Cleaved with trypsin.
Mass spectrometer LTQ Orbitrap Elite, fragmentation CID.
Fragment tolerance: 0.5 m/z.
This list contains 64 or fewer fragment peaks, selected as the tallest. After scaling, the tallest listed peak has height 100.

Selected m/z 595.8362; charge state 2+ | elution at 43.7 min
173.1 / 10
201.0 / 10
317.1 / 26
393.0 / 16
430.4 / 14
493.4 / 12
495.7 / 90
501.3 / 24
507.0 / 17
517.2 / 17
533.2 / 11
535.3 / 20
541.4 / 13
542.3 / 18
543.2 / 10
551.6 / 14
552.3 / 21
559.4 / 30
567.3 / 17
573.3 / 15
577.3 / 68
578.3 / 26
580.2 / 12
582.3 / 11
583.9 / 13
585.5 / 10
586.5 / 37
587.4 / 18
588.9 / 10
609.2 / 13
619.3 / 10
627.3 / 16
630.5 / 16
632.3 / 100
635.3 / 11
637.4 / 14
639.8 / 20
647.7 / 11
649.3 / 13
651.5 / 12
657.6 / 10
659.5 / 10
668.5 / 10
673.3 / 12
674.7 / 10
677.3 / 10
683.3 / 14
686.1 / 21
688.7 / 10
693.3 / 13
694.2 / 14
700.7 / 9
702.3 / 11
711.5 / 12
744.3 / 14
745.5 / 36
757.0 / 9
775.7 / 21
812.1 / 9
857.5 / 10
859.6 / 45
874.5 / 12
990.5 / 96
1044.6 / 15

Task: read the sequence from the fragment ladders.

Neutral precursor mass: 1189.658 Da, from m/z 595.8362 at charge 2+.

Take water plus a proton (19.018) as the start and read the y series from the C-terminus:
y(n) 317.1: +298.1 = a gap (residues unknown)
y(n) 430.4: +113.3 = L/I
y(n) 501.3: +70.9 = A
y(n) 632.3: +131.0 = M
y(n) 745.5: +113.2 = L/I
y(n) 859.6: +114.1 = N
y(n) 990.5: +130.9 = M
End of the y ladder to MH+: 200.2 = a mass that would fit A + E, or C + P, or L/I + S, or T + V

Take a proton (1.007) as the start and read the b series from the N-terminus:
b2 201.0: +200.0 = a mass that would fit A + E, or C + P, or L/I + S, or T + V
b(n) 559.4: +358.4 = a gap (residues unknown)
b(n) 874.5: +315.1 = a mass that would fit E + W
b(n) 1044.6: +170.1 = a mass that would fit A + V, or G + L/I
From the last b ion up to MH+ less water: 128.1 = K/Q

From these steps alone: [gap 200.0]MNLMAL[gap 170.1](K/Q). Mass does not tell L from I, so L stands for either.

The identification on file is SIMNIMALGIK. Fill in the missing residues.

SI accounts for the 200.0 gap (calc. 200.116).
GI accounts for the 170.1 gap (calc. 170.106).
The whole peptide comes to 1189.656 Da, against 1189.658 measured.

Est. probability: 99%
Peak labels: 173.1 [a2], 201.0 [b2], 317.1 [y3], 430.4 [y4], 495.7 [y9++], 501.3 [y5], 541.4 [b5-H2O], 542.3 [b5-NH3], 559.4 [b5], 586.5 [p-H2O++], 632.3 [y6], 673.3 [b6-NH3], 744.3 [b7-NH3], 745.5 [y7], 859.6 [y8], 874.5 [b8], 990.5 [y9], 1044.6 [b10]